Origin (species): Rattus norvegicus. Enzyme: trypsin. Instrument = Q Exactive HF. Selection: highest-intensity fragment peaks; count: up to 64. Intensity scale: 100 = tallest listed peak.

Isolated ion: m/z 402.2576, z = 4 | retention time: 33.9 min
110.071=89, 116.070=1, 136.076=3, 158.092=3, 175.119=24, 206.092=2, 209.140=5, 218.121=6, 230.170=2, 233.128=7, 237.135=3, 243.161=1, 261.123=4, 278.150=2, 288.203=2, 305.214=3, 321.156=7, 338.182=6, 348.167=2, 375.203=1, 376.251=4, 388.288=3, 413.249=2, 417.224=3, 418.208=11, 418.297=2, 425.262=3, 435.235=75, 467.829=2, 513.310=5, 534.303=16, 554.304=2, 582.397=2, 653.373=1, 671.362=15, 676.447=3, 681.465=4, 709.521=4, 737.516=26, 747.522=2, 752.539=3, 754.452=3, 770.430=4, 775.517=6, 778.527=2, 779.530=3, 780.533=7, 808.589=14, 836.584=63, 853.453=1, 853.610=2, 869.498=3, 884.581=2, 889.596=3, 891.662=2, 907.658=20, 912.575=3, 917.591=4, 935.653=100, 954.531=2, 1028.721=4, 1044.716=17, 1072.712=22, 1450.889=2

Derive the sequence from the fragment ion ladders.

The precursor is at m/z 402.2576, its charge is 4+, and its neutral mass is 1605.001 Da.

y ladder, starting at 19.018 for water plus a proton, read from the C-terminus:
y1 175.119: +156.101 = R
y2 338.182: +163.063 = Y
y3 435.235: +97.053 = P
y4 534.303: +99.068 = V
y5 671.362: +137.059 = H
y6 770.430: +99.068 = V
y7 869.498: +99.068 = V
From the final y ion to the whole peptide (MH+): 736.51 = K(+304.21) with the terminal +304.21

Start at 1.007 (a proton) and follow the b series from the N-terminus:
b1 737.516: +736.509 = K(+304.21) with the terminal +304.21
b2 836.584: +99.068 = V
b3 935.653: +99.069 = V
b4 1072.712: +137.059 = H

Match = [+304.2071]-K[+304.2071]VVHVPYR, mass (calc.) = 1605.001 Da.

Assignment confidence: 0.99
Peaks accounted for: {"110.071": "imm H", "136.076": "imm Y", "158.092": "y1-NH3+", "175.119": "y1+", "209.140": "int. VH-CO", "218.121": "y3++", "233.128": "int. PY-CO", "237.135": "int. VH", "261.123": "int. PY", "305.214": "cleaved tag", "321.156": "y2-NH3+", "338.182": "y2+", "417.224": "y3-H2O+", "418.208": "y3-NH3+", "435.235": "y3+", "534.303": "y4+", "671.362": "y5+", "709.521": "a1+", "737.516": "b1+", "770.430": "y6+", "808.589": "a2+", "836.584": "b2+", "869.498": "y7+", "907.658": "a3+", "935.653": "b3+", "1044.716": "a4+", "1072.712": "b4+"}